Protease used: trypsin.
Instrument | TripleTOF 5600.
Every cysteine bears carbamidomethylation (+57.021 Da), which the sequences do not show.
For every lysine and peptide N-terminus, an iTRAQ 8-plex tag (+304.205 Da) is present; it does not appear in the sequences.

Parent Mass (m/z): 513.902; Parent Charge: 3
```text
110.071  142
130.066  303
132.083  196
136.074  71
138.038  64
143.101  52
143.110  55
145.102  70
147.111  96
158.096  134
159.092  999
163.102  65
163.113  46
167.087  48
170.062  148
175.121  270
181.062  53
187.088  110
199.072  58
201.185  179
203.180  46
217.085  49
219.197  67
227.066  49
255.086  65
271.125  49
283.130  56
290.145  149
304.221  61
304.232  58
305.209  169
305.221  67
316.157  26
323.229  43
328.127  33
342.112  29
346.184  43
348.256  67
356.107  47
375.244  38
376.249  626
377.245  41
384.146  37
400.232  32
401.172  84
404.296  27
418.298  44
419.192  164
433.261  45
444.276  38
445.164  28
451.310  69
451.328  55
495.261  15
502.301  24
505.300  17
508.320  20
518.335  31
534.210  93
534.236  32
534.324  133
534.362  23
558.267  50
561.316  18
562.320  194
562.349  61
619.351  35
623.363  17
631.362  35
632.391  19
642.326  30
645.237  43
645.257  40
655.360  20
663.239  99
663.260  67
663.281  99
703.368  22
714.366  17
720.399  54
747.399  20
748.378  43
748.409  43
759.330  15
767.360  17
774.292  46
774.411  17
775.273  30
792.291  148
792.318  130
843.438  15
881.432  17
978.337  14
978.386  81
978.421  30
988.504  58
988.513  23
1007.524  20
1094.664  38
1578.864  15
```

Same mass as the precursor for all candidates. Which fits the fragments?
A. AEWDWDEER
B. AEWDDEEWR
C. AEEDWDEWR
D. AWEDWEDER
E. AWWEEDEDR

E; AWWEEDEDR. Matched b and y ions by option: 3 for A, 3 for B, 3 for C, 5 for D and 10 for E.

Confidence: 0.99
Interpreted peaks: imm. W (159.092), y1 (175.121), y2 (290.145), a1 (348.256), b1 (376.249), y3-H2O (401.172), y3 (419.192), y4 (534.210), a2 (534.324), b2 (562.320), y5-H2O (645.257), y5 (663.260), b3 (748.409), y6-H2O (774.292), y6-NH3 (775.273), y6 (792.291), y7 (978.386)